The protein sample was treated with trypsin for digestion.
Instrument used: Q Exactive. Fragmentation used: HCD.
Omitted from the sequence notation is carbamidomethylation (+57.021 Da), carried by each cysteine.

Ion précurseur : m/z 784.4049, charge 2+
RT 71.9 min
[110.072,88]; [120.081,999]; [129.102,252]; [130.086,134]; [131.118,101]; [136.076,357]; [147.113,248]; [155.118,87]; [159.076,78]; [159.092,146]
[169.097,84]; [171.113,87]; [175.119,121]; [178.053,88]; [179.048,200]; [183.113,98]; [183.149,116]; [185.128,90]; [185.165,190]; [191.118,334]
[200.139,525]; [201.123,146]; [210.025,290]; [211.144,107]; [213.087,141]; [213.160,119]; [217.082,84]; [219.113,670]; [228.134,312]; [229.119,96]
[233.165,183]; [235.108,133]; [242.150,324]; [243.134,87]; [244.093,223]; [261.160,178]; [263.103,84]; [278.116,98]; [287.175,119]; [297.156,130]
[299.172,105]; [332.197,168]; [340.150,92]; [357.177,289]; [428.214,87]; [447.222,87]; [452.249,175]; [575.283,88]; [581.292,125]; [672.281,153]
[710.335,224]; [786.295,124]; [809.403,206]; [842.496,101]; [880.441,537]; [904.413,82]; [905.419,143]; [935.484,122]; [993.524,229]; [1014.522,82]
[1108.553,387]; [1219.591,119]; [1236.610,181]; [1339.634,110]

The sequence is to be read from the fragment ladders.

The precursor ion (m/z 784.4049, charge 2+) has a neutral mass of 1566.795 Da.

y series, read from the C-terminus, beginning at water plus a proton (19.018):
y1 147.113: +128.095 = K
y? 452.249: +305.136 = a stretch of undetermined residues
y? 581.292: +129.043 = E
y? 710.335: +129.043 = E
y? 809.403: +99.068 = V
y? 880.441: +71.038 = A
y? 993.524: +113.083 = L/I
y? 1108.553: +115.029 = D
y? 1236.610: +128.057 = Q
Delta (MH+ - last y): 331.19 = a stretch of undetermined residues

b series, N-terminal residue first, counted from a proton (1.007):
b2 219.113: +218.106 = perhaps A + F (order unknown)
b3 332.197: +113.084 = L/I
b5 575.283: +243.086 = perhaps D + Q, or E + N, or G + W (order unknown)

So far the sequence reads (218.106 Da)LQDLAVEE(305.136 Da)K, with masses in place of the unread parts. L stands for leucine or isoleucine, which have the same mass.

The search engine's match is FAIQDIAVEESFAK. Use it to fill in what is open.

FA weighs 218.106, for the gap of 218.106.
SFA weighs 305.138, for the gap of 305.136.
Peptide mass: 1566.793 Da (calculated).

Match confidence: 0.99
Peak assignments: 120.081 [imm F] | 129.102 [y1-H2O] | 130.086 [y1-NH3] | 147.113 [y1] | 171.113 [internal AV] | 185.128 [internal AI] | 191.118 [a2] | 200.139 [y2-H2O] | 201.123 [y2-NH3] | 217.082 [internal ES] | 219.113 [b2] | 229.119 [internal DI] | 235.108 [internal SF] | 242.150 [internal IQ] | 244.093 [internal QD] | 332.197 [b3] | 357.177 [internal IQD] | 428.214 [internal AIQD] | 452.249 [y4] | 575.283 [b5] | 581.292 [y5] | 710.335 [y6] | 809.403 [y7] | 880.441 [y8] | 993.524 [y9] | 1108.553 [y10] | 1219.591 [y11-NH3] | 1236.610 [y11]